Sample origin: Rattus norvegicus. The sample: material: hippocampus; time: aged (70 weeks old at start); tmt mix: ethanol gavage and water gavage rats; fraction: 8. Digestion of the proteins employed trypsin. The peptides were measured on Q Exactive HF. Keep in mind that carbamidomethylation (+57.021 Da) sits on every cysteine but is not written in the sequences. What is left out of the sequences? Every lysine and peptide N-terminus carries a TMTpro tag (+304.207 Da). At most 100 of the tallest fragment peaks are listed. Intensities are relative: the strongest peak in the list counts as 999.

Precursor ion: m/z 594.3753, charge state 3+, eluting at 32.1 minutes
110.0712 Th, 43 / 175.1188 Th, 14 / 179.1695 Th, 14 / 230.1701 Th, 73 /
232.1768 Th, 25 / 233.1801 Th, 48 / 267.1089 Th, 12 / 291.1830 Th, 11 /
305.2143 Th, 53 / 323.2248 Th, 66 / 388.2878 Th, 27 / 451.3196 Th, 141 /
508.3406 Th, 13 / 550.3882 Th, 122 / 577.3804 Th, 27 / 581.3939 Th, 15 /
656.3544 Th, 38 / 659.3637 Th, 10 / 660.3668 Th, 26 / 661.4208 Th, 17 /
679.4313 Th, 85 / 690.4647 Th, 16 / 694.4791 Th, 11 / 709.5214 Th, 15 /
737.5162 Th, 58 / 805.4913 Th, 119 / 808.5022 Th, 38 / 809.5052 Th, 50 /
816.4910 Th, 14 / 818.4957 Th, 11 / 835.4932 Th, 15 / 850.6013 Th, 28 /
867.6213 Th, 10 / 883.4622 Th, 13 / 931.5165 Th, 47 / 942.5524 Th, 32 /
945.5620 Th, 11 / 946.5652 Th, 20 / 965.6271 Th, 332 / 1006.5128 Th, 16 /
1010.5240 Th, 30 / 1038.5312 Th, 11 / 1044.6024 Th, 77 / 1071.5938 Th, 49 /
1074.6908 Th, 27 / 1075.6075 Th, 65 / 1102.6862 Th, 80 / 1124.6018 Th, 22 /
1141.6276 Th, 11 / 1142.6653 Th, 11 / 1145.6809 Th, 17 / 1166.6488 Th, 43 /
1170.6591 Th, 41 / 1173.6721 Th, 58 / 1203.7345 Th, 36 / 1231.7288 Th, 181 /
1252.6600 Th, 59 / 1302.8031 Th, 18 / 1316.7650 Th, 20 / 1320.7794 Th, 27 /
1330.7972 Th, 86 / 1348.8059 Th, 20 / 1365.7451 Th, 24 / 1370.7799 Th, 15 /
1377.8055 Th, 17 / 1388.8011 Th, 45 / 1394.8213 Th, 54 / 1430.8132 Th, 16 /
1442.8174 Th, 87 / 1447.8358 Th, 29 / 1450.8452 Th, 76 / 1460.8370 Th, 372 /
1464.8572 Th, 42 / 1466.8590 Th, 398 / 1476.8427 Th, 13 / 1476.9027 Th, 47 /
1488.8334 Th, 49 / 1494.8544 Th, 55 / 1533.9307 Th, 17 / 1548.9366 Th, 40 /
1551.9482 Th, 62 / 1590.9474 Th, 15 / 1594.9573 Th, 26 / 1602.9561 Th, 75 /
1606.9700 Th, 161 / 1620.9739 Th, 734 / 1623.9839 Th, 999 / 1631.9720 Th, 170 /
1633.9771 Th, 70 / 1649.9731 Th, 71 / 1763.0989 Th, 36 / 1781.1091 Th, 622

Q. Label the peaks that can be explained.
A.
immonium H	110.0712
intact tag	305.2143
y1	451.3196
y2	550.3882
y3-H2O	661.4208
y3	679.4313
a1	709.5214
b1	737.5162
y4	816.4910
b2	850.6013
y5	931.5165
b3	965.6271
y6	1044.6024
a4	1074.6908
b4	1102.6862
a5	1203.7345
b5	1231.7288
a6	1302.8031
b6	1330.7972
precursor	1781.1091

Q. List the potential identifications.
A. KLDHEVK
Match confidence: almost certain, 99%
Could also be: none found

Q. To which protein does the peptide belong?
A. Biogenesis of lysosome-related organelles complex 1 subunit 1 (Bloc1s1, D3ZKU7), residues 55 to 61; number of other genes with the same peptide: 1.